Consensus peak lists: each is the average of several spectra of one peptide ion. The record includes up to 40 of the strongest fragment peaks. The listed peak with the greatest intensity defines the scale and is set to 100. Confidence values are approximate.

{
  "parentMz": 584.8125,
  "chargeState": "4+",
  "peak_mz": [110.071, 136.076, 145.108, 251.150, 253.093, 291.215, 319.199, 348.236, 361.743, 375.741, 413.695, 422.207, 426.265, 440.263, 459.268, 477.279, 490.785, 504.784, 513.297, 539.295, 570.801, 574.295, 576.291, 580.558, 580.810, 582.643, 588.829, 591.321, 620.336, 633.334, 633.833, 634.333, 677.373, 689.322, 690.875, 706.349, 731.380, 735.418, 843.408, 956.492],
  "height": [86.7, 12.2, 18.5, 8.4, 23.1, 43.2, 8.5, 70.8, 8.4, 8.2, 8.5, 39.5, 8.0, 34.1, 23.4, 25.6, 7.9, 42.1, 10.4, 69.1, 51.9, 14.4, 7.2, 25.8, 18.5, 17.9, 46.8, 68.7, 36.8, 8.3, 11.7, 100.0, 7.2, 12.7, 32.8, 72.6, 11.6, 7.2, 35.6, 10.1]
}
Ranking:
#1 (itraq4)-YGK(itraq4)LEEC(cam)VIIHDNEGK(itraq4) (confident)
Fragment annotation: immonium H at 110.071, immonium Y at 136.076, cleaved tag at 145.108, int. IH at 251.150, int. HD at 253.093, y1 at 291.215, b3²⁺ at 319.199, y2 at 348.236, b4²⁺ at 375.741, y6-NH3²⁺ at 413.695, y6²⁺ at 422.207, b5²⁺ at 440.263, y3-H2O at 459.268, y3 at 477.279, b6²⁺ at 504.784, y4-NH3 at 574.295, b7-NH3²⁺ at 576.291, parent-NH3⁴⁺ at 580.558, parent-NH3⁴⁺ M+1 at 580.810, b12³⁺ at 582.643, y4 at 591.321, b8²⁺ at 634.333, y5-NH3 at 689.322, b9²⁺ at 690.875, y5 at 706.349, y6 at 843.408, y7 at 956.492

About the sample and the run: Sample from Plasmodium falciparum. Fragmentation used: HCD.